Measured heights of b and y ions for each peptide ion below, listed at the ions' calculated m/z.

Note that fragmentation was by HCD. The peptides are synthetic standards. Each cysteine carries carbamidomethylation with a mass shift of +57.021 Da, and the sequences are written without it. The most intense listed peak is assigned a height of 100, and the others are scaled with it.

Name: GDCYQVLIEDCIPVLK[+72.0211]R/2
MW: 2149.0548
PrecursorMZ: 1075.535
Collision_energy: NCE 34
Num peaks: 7
173.056 4 b2
175.119 42 y1
333.086 6 b3
375.235 19 y2
488.319 16 y3
684.440 100 y5
797.524 14 y6

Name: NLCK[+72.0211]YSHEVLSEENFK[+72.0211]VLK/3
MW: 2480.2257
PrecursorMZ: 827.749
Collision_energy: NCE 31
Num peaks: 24
147.113 89 y1
228.134 98 b2
260.197 42 y2
294.644 2 b4²⁺
359.265 60 y3
475.271 10 y7²⁺
559.381 48 y4
588.281 18 b4
689.385 9 y11²⁺
706.450 39 y5
753.906 4 y12²⁺
820.493 26 y6
822.436 40 y13²⁺
947.483 19 y15²⁺
949.535 94 y7
975.435 5 b7
1047.541 6 y16²⁺
1078.578 47 y8
1165.610 100 y9
1278.694 59 y10
1377.762 12 y11
1506.805 5 y12
1643.864 4 y13
1730.896 9 y14

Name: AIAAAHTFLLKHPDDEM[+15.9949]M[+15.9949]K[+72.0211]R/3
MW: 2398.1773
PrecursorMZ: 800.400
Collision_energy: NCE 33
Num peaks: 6
175.119 19 y1
185.128 4 b2
256.166 2 b3
327.203 100 b4
375.235 11 y2
398.240 73 b5

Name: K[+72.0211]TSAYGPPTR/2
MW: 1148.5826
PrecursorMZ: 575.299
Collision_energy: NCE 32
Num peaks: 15
175.119 24 y1
302.171 31 b2
345.682 3 y6²⁺
373.219 3 y3
389.203 14 b3
460.240 11 b4
470.272 25 y4
527.294 45 y5
623.304 5 b5
680.325 1 b6
690.357 36 y6
761.394 15 y7
848.426 100 y8
949.474 41 y9
975.478 1 b9

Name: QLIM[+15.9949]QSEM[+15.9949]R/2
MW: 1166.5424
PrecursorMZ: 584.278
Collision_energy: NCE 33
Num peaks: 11
175.119 100 y1
242.150 19 b2
322.154 8 y2
355.234 6 b3
407.165 7 y6²⁺
451.197 6 y3
463.707 5 y7²⁺
538.229 20 y4
666.288 15 y5
813.323 17 y6
926.407 13 y7